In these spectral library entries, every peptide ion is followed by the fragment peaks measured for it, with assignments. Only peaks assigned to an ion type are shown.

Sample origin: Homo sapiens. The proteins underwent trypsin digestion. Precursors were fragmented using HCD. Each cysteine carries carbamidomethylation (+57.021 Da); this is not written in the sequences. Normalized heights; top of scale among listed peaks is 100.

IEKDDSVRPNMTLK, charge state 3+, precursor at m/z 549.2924
129.102=100.0 <y1-H2O+>
130.087=39.4 <y1-NH3+>
147.113=40.1 <y1+>
212.103=8.4 <int PN>
215.139=58.0 <a2+>
242.187=4.9 <y2-H2O+>
243.134=19.9 <b2+>
260.197=14.9 <y2+>
359.155=6.7 <int KDD>
361.245=10.8 <y3+>
463.241=2.9 <b8-H2O++>
468.584=2.7 <y12+++>
486.261=2.7 <b4+>
523.299=23.9 <y9++>
571.805=3.1 <y10-H2O++>
580.809=16.9 <y10++>
581.308=17.2 <y10++ isotope>
629.311=11.4 <y11-H2O++>
638.322=22.1 <y11++>
643.319=2.9 <b11++>
684.838=6.5 <b12-H2O++>
685.332=9.7 <b12-NH3++>
693.362=6.7 <y12-H2O++>
693.859=10.6 <y12-NH3++>
694.360=10.6 <y12-NH3++ isotope>
702.369=49.2 <y12++>
757.891=15.2 <y13-H2O++>
758.391=21.6 <y13-H2O++ isotope>
766.889=20.4 <y13++>
767.391=23.7 <y13++ isotope>
943.492=2.7 <b8+>
1045.582=9.1 <y9+>
1046.583=9.1 <y9+ isotope>
1257.613=7.6 <y11-H2O+>
1275.640=11.2 <y11+>
Certainty: very strong, 99%

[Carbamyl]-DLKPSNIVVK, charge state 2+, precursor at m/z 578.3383
129.102=100.0 <y1-H2O+>
130.086=10.0 <y1-NH3+>
147.113=16.5 <y1+>
246.181=10.9 <y2+>
281.124=2.3 <int PSN-H2O>
299.135=9.4 <int PSN>
315.166=2.1 <int SNI>
327.202=1.8 <int NIV>
345.250=6.0 <y3+>
378.733=3.7 <y7++>
412.218=21.8 <int PSNI>
434.270=2.1 <y8-NH3++>
442.781=7.6 <y8++>
511.287=22.4 <int PSNIV>
610.356=10.2 <int PSNIVV>
659.414=3.2 <y6+>
681.314=3.0 <b6-NH3+>
698.347=8.3 <b6+>
738.452=4.5 <y7-H2O+>
739.439=1.7 <y7-NH3+>
756.460=91.9 <y7+>
794.405=2.5 <b7-NH3+>
811.431=5.0 <b7+>
884.555=5.3 <y8+>
Certainty: very strong, 99%